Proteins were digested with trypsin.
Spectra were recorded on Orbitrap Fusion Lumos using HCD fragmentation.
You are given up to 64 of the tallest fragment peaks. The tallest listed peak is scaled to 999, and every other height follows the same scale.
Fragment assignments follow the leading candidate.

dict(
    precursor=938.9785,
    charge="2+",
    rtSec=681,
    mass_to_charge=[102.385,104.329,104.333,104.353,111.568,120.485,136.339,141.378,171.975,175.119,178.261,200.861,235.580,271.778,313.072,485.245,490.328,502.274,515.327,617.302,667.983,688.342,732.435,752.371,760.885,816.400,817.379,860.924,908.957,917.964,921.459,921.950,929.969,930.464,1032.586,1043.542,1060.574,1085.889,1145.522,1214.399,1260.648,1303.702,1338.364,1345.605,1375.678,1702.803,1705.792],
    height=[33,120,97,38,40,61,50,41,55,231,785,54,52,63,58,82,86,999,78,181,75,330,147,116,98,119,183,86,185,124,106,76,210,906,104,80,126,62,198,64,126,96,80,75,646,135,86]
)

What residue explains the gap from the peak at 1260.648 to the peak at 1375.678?
Delta = 115.030; match: aspartate (D) (residue mass 115.027).

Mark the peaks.
175.119 is y1+; 485.245 is y4-NH3+; 502.274 is y4+; 515.327 is b2-NH3+; 617.302 is y5+; 688.342 is b10++; 732.435 is b4+; 752.371 is b11++; 816.400 is b12++; 817.379 is y7+; 929.969 is parent-H2O++; 930.464 is parent-NH3++; 1043.542 is b7-NH3+; 1060.574 is b7+; 1145.522 is y10+; 1260.648 is b9+; 1345.605 is y12+; 1375.678 is b10+

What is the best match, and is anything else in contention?
(tmtpro)-ARAEAQEAEDQQAR (99%)

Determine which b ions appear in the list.
b4, b7, b9, b10, b11 and b12.

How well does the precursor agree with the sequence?
The theoretical value, m/z 938.9753, yields a relative error of +3.5 ppm.